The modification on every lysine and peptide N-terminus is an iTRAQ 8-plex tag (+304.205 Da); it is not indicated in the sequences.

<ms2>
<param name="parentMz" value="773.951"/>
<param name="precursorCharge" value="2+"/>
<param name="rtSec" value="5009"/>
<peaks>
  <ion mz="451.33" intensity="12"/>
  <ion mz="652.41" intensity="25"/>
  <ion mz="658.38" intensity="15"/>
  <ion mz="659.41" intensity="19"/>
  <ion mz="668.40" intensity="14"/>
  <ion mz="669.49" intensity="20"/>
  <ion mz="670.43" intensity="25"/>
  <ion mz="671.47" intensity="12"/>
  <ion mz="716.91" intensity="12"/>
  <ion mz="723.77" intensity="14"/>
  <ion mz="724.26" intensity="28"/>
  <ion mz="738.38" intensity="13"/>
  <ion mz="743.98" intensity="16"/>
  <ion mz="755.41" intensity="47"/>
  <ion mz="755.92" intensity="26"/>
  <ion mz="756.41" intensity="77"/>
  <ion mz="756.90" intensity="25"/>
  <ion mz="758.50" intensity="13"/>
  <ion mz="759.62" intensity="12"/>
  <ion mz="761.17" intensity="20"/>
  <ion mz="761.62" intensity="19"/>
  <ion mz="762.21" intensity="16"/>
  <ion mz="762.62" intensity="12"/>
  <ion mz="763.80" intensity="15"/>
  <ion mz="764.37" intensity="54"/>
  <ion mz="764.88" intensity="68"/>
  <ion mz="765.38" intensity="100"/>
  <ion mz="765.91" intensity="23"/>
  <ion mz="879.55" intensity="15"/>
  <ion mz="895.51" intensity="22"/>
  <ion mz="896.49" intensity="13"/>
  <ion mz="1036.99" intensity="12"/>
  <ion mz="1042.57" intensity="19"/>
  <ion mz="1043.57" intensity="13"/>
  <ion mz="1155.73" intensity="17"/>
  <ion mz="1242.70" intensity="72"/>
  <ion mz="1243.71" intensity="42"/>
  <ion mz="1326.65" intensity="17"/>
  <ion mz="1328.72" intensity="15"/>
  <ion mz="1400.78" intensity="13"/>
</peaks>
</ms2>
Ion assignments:
y1: 451.33
y4: 652.41
b3: 668.40
p-H2O²⁺: 764.88
y6: 879.55
b5: 895.51
b5 13C: 896.49
y7: 1042.57
y7 13C: 1043.57
y8: 1155.73
Likeliest peptide: SLYNLGGSK
Certainty: high, 99%
Not ruled out: none in contention
Modifications: only the fixed ones
Calculated mass: 1545.8976 Da
Source protein: Keratin, type II cytoskeletal 5 (KRT5, P13647)
Protein positions: 64-72
Protein's organism: Homo sapiens
Stretches of unproven order: N4-L5, G6-S8

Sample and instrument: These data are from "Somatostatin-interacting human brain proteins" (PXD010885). The sample material stems from Homo sapiens. Experimental condition: material: brain frontal lobe extract; clinical group: non-dementia postmortem; extract: streptavidin affinity capture eluate with biotinylated somatostatin peptide baits; mixed baits: SST28, SST14, SST14Δ7–10 control. Digestion protease: trypsin. Data were collected with CID fragmentation on Orbitrap Fusion ETD. Fragment m/z values are accurate only to about 0.5.